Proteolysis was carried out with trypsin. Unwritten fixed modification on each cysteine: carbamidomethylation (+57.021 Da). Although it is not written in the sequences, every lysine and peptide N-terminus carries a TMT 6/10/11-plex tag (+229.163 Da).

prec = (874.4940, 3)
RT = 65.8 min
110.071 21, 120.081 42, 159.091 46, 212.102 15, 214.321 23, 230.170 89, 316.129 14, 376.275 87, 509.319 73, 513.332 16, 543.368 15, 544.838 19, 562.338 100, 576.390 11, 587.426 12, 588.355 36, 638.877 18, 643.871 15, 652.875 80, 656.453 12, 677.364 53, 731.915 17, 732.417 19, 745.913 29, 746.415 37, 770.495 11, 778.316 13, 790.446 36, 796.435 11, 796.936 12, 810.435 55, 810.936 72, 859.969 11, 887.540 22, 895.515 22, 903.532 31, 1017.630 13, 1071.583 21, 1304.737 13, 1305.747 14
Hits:
1) KLTTDASEWEVLLDGEK (confidence 0.99)
Formula: C109[13C]12H196N23[15N]3O37 | Error: +1.3 ppm | Explained intensity: 74% | Cleavages seen: 12 of 16 | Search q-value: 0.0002 | Neutral mass: 2620.460 Da | Stretches of unproven order: L2-D5, G15-E16
Peak labels: imm. W at 159.091 | cleaved tag at 230.170 | internal EW at 316.129 | y1 at 376.275 | b5(2+) at 509.319 | b6(2+) at 544.838 | y3 at 562.338 | b1 at 587.426 | b7(2+) at 588.355 | b8-H2O(2+) at 643.871 | b8(2+) at 652.875 | y4 at 677.364 | b9(2+) at 745.913 | b9(2+) M+1 at 746.415 | y5 at 790.446 | b10(2+) at 810.435 | b10(2+) M+1 at 810.936 | b11(2+) at 859.969 | y6 at 903.532 | b5 at 1017.630 | b8 at 1304.737 | b8 M+1 at 1305.747